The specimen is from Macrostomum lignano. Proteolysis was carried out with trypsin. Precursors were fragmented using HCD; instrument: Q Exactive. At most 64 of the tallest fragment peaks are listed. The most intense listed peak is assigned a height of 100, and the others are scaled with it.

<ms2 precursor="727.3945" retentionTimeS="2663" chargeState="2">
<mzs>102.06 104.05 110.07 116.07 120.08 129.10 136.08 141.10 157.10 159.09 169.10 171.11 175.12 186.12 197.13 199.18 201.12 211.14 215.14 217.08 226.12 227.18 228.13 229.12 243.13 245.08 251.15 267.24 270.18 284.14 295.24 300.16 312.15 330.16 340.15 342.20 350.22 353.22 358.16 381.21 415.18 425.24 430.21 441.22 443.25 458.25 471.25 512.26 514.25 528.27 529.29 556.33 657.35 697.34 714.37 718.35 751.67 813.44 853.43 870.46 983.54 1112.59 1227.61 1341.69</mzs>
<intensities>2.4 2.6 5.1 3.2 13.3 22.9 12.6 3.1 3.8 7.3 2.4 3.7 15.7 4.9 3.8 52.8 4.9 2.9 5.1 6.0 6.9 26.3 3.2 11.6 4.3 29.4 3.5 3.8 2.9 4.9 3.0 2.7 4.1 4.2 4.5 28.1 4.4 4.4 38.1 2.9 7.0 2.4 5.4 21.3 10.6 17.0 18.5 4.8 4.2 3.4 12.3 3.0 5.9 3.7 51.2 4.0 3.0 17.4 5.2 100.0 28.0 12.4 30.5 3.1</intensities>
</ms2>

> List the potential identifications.
ILDEIGVGQAPWR - 0.99

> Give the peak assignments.
immonium E	102.06
internal-GV-CO	129.10
internal-AP-CO	141.10
internal-GV	157.10
immonium W	159.09
internal-AP	169.10
internal-IG	171.11
y(1)	175.12
a(2)	199.18
internal-LD-CO	201.12
internal-EI-CO	215.14
internal-DE-CO	217.08
b(2)	227.18
internal-LD	229.12
internal-EI	243.13
internal-DE	245.08
internal-IGV	270.18
internal-PW	284.14
internal-EIG	300.16
internal-LDE-H2O	340.15
b(3)	342.20
internal-LDE	358.16
internal-DEIG	415.18
y(3)-NH3	441.22
a(4)	443.25
y(3)	458.25
b(4)	471.25
y(4)-NH3	512.26
y(4)	529.29
y(5)	657.35
y(6)-NH3	697.34
y(6)	714.37
y(7)	813.44
y(8)-NH3	853.43
y(8)	870.46
y(9)	983.54
y(10)	1112.59
y(11)	1227.61

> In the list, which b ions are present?
b2, b3 and b4.

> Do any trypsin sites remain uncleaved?
No missed cleavages.

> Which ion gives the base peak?
m/z 870.46 is assigned as y(8), that is, the last 8 residues (GVGQAPWR), charge 1+.

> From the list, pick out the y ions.
y1, y3, y4, y5, y6, y7, y8, y9, y10 and y11.